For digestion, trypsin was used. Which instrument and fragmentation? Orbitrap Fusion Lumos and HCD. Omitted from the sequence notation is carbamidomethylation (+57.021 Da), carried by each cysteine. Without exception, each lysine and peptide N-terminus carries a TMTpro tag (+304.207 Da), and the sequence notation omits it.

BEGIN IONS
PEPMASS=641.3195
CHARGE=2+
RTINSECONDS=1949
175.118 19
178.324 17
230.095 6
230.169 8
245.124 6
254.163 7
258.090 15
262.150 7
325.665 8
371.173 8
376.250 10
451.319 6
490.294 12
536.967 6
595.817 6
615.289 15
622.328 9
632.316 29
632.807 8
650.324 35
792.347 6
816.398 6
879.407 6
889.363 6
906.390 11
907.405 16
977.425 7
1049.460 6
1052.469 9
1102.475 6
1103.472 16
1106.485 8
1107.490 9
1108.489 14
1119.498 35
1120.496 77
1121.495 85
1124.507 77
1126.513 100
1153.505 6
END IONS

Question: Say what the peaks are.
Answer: 175.12 y1 | 245.12 y2-NH3 | 262.15 y2 | 371.17 PCI internal | 376.25 b1 | 490.29 b2 | 615.29 y5-NH3 | 622.33 a3 | 632.32 y5 | 632.81 p-NH3++ | 650.32 b3 | 792.35 y6 | 879.41 a5 | 889.36 y7-NH3 | 906.39 y7 | 907.41 b5

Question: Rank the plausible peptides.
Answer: ANCPCISR, probability 0.99

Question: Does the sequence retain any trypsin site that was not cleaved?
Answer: The peptide contains none.